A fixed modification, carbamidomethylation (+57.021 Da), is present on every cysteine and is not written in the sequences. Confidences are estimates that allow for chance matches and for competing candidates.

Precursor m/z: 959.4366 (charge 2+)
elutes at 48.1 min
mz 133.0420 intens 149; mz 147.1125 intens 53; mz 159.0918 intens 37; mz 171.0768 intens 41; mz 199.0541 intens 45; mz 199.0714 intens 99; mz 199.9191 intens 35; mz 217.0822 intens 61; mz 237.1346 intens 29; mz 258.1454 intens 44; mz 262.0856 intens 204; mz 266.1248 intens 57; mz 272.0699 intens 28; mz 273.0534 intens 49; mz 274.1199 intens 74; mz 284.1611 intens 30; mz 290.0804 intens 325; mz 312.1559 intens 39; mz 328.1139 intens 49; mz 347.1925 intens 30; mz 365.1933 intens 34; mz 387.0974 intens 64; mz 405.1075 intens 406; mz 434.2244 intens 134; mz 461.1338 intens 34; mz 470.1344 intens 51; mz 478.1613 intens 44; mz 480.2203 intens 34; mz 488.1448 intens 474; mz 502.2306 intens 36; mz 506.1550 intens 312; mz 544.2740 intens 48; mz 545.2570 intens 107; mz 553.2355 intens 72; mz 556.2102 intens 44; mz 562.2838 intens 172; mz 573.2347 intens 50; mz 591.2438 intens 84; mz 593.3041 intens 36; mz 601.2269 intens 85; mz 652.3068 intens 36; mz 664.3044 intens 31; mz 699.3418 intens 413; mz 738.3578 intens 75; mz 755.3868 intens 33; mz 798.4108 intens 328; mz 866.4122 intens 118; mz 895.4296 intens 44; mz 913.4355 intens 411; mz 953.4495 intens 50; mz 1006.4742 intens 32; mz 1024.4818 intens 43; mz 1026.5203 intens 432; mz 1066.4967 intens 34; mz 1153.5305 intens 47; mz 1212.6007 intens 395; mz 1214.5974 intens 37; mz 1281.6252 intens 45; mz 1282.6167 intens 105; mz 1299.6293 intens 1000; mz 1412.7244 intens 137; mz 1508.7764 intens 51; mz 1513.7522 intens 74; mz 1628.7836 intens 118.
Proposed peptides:
1. CEDTISWLDVHQSAEK, probability 99%
PTMs: only the fixed ones
Formula: C81H124N22O30S
Theoretical neutral mass: 1916.8574 Da
Precursor error: +0.6 ppm
Explained intensity: 84%
Backbone bonds with an ion: 13 of 15
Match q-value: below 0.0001
Peaks accounted for: 133.0420 -> a1, 147.1125 -> y1, 159.0918 -> imm(W), 199.0714 -> int DT-18, 217.0822 -> int DT, 237.1346 -> int VH, 258.1454 -> y2-18, 262.0856 -> a2, 266.1248 -> int HQ, 272.0699 -> b2-18, 274.1199 -> int SW, 290.0804 -> b2, 347.1925 -> y3, 365.1933 -> int VHQ, 387.0974 -> b3-18, 405.1075 -> b3, 434.2244 -> y4, 478.1613 -> a4, 480.2203 -> int DVHQ, 488.1448 -> b4-18, 502.2306 -> int SWLD, 506.1550 -> b4, 544.2740 -> y5-18, 545.2570 -> y5-17, 562.2838 -> y5, 601.2269 -> b5-18, 699.3418 -> y6, 798.4108 -> y7, 895.4296 -> y8-18, 913.4355 -> y8, 1026.5203 -> y9, 1212.6007 -> y10, 1281.6252 -> y11-18, 1282.6167 -> y11-17, 1299.6293 -> y11, 1412.7244 -> y12, 1513.7522 -> y13, 1628.7836 -> y14

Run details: The sample was sourced from Schistosoma mansoni. Sample details: material: esophageal fragment; time: adult, 45 days after mouse infection. Protease: trypsin.